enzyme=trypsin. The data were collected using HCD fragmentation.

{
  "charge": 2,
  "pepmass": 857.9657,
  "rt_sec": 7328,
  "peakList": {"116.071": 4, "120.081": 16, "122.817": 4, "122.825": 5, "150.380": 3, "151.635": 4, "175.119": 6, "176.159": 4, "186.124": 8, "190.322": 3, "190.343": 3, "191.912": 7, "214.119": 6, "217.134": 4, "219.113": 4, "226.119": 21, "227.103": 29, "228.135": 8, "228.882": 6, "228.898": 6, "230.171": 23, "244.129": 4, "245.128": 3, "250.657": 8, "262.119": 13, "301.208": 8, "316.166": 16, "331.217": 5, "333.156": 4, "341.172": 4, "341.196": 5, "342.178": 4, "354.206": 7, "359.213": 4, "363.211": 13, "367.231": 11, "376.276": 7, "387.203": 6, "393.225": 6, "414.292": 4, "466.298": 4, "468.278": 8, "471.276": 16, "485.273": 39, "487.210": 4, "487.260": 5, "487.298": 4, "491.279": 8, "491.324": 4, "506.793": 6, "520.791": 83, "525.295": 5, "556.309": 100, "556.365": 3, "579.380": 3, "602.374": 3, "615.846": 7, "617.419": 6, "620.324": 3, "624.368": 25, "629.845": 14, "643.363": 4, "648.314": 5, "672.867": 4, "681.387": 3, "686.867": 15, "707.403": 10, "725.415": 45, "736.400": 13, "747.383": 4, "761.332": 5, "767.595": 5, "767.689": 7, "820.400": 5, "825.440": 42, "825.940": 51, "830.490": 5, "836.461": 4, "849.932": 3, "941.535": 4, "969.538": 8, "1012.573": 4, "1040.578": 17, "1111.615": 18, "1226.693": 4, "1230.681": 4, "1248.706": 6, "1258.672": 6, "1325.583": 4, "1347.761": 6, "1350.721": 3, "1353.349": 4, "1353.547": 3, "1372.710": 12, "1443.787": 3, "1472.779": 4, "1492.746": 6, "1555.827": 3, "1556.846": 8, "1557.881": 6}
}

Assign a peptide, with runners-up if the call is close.
[TMT6plex]-THGVTPFAAFNVQP (0.99)

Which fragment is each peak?
y1+ 116.071; y2+ 244.129; b1+ 331.217; b2+ 468.278; b3+ 525.295; b4+ 624.368; b5+ 725.415; b7+ 969.538; b7++ 485.273; b8+ 1040.578; b8++ 520.791; b9+ 1111.615; b9++ 556.309; b10+ 1258.672; b10++ 629.845; b11+ 1372.710; b11++ 686.867; b12++ 736.400; y2-H2O+ 226.119; y2-NH3+ 227.103; b5-H2O+ 707.403; a8+ 1012.573; a10+ 1230.681; internal-NV-CO 186.124; internal-NV 214.119; internal-PF-CO 217.134; internal-FA 219.113; internal-VQ 228.135; internal-PF 245.128; internal-FN 262.119; internal-PFA 316.166; internal-AFN 333.156; internal-NVQ 342.178; internal-PFAA 387.203; internal-PFAAFN 648.314; imm. F 120.081; intact tag 230.171

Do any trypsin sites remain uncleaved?
None.

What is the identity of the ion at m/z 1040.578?
m/z 1040.578 represents b8+, namely the first 8 residues (THGVTPFA), charge 1+.